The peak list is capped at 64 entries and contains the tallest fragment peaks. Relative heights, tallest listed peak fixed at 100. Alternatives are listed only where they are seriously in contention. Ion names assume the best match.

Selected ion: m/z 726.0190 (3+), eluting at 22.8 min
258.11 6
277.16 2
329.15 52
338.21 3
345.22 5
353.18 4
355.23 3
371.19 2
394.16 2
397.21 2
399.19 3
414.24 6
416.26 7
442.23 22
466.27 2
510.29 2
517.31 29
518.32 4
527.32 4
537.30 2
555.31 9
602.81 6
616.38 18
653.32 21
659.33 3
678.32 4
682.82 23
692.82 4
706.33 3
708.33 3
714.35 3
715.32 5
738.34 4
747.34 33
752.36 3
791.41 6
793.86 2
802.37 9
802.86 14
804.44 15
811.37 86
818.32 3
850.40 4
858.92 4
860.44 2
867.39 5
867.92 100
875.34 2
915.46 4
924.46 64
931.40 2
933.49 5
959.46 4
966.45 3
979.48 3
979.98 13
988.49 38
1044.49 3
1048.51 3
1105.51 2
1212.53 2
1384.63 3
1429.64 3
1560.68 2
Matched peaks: 345.22 -> y3 +IGR, 416.26 -> y4 +A, 517.31 -> y5 +T, 616.38 -> y6 +V, 804.44 -> y8 +GM, 933.49 -> y9 +E, 1048.51 -> y10 +D, 602.81 -> y11 2+ +R, 682.82 -> y12 2+ +C(cam), 747.34 -> y13 2+ +E, 811.37 -> y14 2+ +Q, 867.92 -> y15 2+ +L, 924.46 -> y16 2+ +L, 988.49 -> y17 2+ +Q, 659.33 -> y17 3+, 329.15 -> b3 +AEQ, 442.23 -> b4 +L, 555.31 -> b5 +L, 1429.64 -> b12, 715.32 -> b12 2+, 1560.68 -> b13 +M, 738.34 -> y13-H2O 2+, 802.37 -> y14-H2O 2+, 802.86 -> y14-NH3 2+, 858.92 -> y15-H2O 2+, 979.48 -> y17-H2O 2+, 979.98 -> y17-NH3 2+, 1044.49 -> y18-NH3 2+, 537.30 -> b5-H2O, 414.24 -> a4, 527.32 -> a5, 258.11 -> internal EQ, 353.18 -> internal EQL-H2O, 355.23 -> internal QLL, 371.19 -> internal EQL
Matches: {"AEQLLQEC(cam)RDEGMVTAIGR": 0.99}
Modified residues: carbamidomethylation on C8; Error: -2.8 ppm; Intensity explained: 85%; Backbone bonds with an ion: 15 of 18; Source protein: D-lysine 5,6-aminomutase, alpha subunit (kamD, Q1D462); Location: 461-479; Precursor neutral mass: 2175.035 Da; Stretches of unproven order: A1-E2, I17-R19

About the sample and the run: organism=Myxococcus xanthus DK 1622. Proteins were digested with trypsin. Which instrument and fragmentation? Orbitrap Exploris 480 and HCD.